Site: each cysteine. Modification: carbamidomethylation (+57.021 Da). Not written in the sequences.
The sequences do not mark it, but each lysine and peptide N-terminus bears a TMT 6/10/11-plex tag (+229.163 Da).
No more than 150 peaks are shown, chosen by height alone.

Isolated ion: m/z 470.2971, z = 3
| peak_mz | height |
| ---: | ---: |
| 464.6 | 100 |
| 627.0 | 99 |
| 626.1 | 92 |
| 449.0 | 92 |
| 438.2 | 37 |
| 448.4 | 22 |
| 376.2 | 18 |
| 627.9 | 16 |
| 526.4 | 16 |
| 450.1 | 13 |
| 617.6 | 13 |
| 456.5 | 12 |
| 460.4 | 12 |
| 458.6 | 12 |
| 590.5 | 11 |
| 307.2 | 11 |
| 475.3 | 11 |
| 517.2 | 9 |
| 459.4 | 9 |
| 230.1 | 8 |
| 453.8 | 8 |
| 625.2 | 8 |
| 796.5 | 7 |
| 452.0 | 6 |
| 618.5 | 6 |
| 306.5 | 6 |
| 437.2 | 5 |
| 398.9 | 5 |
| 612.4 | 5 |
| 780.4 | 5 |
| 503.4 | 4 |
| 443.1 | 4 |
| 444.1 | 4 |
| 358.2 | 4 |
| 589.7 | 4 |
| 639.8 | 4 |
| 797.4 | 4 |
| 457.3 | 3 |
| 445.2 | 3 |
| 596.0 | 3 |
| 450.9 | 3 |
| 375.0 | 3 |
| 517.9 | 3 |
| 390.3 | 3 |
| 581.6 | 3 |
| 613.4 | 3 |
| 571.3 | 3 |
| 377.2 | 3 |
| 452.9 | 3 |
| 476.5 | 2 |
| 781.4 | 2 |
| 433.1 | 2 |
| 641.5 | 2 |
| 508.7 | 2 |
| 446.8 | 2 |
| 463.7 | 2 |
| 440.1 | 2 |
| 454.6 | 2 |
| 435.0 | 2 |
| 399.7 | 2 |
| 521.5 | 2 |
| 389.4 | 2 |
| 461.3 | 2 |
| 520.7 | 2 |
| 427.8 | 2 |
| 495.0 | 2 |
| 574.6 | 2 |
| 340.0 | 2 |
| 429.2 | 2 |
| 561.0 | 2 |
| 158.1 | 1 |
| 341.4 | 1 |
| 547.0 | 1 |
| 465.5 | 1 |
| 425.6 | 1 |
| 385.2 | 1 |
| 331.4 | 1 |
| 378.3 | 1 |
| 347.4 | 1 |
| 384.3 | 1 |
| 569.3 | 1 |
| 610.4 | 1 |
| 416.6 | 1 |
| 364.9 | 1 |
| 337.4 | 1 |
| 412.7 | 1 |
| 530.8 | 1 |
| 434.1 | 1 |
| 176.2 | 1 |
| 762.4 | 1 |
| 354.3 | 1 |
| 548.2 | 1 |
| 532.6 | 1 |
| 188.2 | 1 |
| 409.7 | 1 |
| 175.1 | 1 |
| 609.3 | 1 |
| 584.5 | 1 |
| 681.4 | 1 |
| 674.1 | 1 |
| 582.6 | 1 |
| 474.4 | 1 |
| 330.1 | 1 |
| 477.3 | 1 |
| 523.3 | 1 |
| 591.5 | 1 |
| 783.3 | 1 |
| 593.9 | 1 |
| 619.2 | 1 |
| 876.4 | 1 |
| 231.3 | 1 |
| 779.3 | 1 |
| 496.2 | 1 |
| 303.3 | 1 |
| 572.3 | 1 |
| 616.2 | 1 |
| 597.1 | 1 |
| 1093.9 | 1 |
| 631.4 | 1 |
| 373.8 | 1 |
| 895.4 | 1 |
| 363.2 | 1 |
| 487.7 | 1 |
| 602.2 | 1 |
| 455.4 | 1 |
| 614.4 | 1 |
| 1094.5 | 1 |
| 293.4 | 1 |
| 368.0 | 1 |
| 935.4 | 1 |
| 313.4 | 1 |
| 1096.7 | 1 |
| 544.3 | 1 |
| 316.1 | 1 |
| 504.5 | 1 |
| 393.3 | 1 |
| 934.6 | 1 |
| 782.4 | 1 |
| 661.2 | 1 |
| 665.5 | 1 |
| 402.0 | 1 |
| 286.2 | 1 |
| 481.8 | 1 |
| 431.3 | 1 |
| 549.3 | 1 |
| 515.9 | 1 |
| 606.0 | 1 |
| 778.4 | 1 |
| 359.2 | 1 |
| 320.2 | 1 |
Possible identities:
#1 QVRPSHVK (0.95)
Modifications: only the fixed ones; Bond coverage: 5 of 7; Order taken from the database: V2-R3, P4-S5
Annotation: [(307.2, "b3^2 or y3^2"), (376.2, "y1"), (377.2, "y1 iso1"), (398.9, "y5^2"), (464.6, "precursor-H2O^3"), (475.3, "y2"), (476.5, "y2 iso1"), (517.2, "b7^2 or y7-H2O^2"), (526.4, "y7^2"), (612.4, "y3"), (796.5, "y5")]

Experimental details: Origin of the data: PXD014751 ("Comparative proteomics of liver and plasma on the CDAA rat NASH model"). The sample analysed here came from Rattus norvegicus. Sample details: strain: Han Wistar (RjHan:WI); time: 12 weeks on diet; diet: CDAA and CSAA animals mixed in one TMT plex. The proteins had been digested by trypsin. The instrument was Orbitrap Fusion Lumos, and the fragmentation method was CID. The fragment scans are low resolution (about ±0.5 m/z).